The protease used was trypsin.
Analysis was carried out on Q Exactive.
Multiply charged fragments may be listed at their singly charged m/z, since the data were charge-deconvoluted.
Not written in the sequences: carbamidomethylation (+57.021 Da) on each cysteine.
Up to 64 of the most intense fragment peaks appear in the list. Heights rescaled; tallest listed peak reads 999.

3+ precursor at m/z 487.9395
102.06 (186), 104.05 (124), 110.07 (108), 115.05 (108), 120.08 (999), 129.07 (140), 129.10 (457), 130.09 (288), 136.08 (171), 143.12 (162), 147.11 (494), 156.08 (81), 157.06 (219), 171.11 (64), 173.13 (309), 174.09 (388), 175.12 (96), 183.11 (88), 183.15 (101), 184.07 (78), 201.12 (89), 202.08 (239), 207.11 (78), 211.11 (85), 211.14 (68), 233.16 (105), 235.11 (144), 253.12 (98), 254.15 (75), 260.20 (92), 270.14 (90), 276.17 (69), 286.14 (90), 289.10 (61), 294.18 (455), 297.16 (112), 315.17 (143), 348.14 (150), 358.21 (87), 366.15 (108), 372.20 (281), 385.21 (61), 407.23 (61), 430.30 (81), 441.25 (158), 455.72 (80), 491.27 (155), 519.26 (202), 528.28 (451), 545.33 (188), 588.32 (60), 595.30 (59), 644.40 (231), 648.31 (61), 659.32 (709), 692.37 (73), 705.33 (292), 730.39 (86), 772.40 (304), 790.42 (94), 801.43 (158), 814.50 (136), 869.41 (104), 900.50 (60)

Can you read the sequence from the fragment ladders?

The precursor ion at m/z 487.9395 carries charge 3+, so its neutral mass is 1460.797 Da.

y ions, from the C-terminus, starting at water plus a proton (19.018):
y1 147.11: +128.09 = K
y2 260.20: +113.09 = L/I
y4 430.30: +170.10 = a mass that would fit A + V, or G + L/I
y5 545.33: +115.03 = D
y6 644.40: +99.07 = V
y8 814.50: +170.10 = a mass that would fit A + V, or G + L/I
From the last y ion up to MH+: 647.30 = residues left unassigned

b series, reading in from the N-terminus, initial value a proton (1.007):
b ion 372.20: +371.19 = residues left unassigned
b ion 519.26: +147.06 = F
b ion 648.31: +129.05 = E
b ion 705.33: +57.02 = G

b 705.33 plus y 644.40 differs from the neutral mass plus two protons by 113.08 = L/I

Sequence with mass gaps: <gap 371.19>FEGLVD<gap 170.10>LK. Leu and Ile weigh the same, so both are written L.

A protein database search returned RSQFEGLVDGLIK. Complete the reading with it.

371.19 Da is RSQ, whose residues add up to 371.192.
170.10 Da is GL, whose residues add up to 170.106.
The peptide's calculated mass is 1460.799 Da.

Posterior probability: 0.99
Fragment assignments: y1 147.11; y2 260.20; y4 430.30; y5 545.33; y6 644.40; y8 814.50; b3 372.20; b4 519.26; b5 648.31; b6 705.33; y1-H2O 129.10; y1-NH3 130.09; a4 491.27; internal-DGL 286.14; internal-GLVD 385.21; imm E 102.06; imm F 120.08